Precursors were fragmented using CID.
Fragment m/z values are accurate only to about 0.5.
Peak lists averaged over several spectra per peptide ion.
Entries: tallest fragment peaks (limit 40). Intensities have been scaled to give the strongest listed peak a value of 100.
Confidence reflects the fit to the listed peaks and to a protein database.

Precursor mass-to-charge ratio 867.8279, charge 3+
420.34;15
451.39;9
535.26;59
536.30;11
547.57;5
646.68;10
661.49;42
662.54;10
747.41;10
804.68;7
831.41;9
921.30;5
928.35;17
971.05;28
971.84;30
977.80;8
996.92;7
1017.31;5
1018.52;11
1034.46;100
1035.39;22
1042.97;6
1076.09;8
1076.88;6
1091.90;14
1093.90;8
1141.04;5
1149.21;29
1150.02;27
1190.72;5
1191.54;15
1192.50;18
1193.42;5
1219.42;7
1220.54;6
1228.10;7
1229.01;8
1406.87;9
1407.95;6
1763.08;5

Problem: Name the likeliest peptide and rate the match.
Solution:
  [iTRAQ8plex]-DDPDFTWEVVK[iTRAQ8plex]PLK[iTRAQ8plex] (0.99)

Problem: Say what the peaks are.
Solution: 420.34: b1, 451.39: y1, 535.26: b2, 536.30: b2 iso1, 646.68: y6++, 661.49: y3, 662.54: y3 iso1, 747.41: b4, 928.35: y10++, 971.05: b11++, 1034.46: y12++, 1076.09: b13++, 1091.90: y13++, 1093.90: y4

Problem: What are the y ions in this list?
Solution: y1, y3, y4, y6, y10, y12 and y13.

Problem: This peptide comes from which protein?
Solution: S-adenosylmethionine synthase 3 (METK3, Q9SJL8), residues 374 to 387; the same sequence is also encoded elsewhere (other genes: 2).

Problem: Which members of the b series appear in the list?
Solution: b1, b2, b4, b11 and b13.

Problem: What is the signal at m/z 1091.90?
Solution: That's y13++ at m/z 1091.90, in other words the last 13 residues (DPDFTWEVVKPLK), charge 2+.